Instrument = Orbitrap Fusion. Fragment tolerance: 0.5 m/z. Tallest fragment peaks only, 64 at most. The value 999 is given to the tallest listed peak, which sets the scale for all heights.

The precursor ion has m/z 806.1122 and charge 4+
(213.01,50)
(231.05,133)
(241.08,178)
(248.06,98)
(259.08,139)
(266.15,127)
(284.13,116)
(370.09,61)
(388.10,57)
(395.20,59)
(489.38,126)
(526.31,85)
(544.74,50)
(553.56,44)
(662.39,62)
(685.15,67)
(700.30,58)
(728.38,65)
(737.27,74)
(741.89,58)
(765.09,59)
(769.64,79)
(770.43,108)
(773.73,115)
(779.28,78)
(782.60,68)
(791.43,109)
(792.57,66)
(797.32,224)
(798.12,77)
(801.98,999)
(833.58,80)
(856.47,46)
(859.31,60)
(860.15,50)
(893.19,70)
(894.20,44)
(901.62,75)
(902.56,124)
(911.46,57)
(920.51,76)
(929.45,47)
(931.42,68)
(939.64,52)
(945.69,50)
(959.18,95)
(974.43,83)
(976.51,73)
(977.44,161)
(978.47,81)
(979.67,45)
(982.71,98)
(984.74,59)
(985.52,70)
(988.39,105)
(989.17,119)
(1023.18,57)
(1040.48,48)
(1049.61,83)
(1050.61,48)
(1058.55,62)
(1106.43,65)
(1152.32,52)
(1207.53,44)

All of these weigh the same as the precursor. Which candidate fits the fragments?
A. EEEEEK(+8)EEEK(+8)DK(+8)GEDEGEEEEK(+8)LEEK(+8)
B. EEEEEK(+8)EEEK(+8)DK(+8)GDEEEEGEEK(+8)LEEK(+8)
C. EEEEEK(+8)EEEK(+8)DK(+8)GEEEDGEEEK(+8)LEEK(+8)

Choice B, EEEEEK(+8)EEEK(+8)DK(+8)GDEEEEGEEK(+8)LEEK(+8). Matched b and y ions by option: 24 for A, 28 for B and 26 for C.

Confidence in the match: very high
Explained peaks: a2+ = 231.05 | b2-H2O+ = 241.08 | b2+ = 259.08 | y2-H2O+ = 266.15 | y2+ = 284.13 | b3-H2O+ = 370.09 | b3+ = 388.10 | y3-H2O+ = 395.20 | y8++ = 489.38 | y4+ = 526.31 | y5+ = 662.39 | y6+ = 791.43 | y6+ 13C = 792.57 | precursor-H2O++++ = 801.98 | y14++ = 833.58 | y15++ = 901.62 | y22+++ or y7-H2O+ = 902.56 | b7+ = 911.46 | y7+ = 920.51 | b15++ = 929.45 | y16++ = 959.18 | y8+ = 977.44 | y8+ 13C = 978.47 | y24+++ = 988.39 | b8+ = 1040.48 | b17-H2O++ = 1049.61 | b17++ = 1058.55